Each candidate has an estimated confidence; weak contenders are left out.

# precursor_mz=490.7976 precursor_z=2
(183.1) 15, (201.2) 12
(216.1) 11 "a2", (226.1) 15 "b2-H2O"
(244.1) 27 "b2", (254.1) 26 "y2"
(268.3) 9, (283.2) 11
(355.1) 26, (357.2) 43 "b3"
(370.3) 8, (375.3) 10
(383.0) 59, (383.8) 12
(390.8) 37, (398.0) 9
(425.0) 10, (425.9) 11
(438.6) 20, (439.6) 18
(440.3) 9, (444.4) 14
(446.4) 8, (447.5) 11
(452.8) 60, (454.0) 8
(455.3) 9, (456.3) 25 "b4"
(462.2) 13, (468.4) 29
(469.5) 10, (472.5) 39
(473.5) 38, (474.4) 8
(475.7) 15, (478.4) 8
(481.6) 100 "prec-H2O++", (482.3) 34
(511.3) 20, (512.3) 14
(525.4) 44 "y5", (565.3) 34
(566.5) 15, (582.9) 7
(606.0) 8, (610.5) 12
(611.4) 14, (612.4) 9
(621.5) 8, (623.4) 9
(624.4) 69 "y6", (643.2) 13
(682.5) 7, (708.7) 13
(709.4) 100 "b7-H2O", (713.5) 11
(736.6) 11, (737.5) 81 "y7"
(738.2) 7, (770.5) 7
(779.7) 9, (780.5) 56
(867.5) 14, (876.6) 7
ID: NELVSLAVK[Label:13C(6)15N(2)] - very strong
Molecular formula: C37[13C]6H77N9[15N]2O14 | Theoretical neutral mass: 979.5793 Da | Mass error: +1.3 ppm | Explained intensity: 38% | Taxon: Staphylococcus aureus | Measured neutral mass: 979.581 Da

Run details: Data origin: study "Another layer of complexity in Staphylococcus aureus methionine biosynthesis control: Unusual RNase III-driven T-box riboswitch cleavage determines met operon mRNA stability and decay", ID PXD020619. Sample species: Staphylococcus aureus subsp. aureus str. Newman. Digestion was done with trypsin. Ion dissociation was performed by CID. Expect fragment mass errors of up to 0.5 m/z.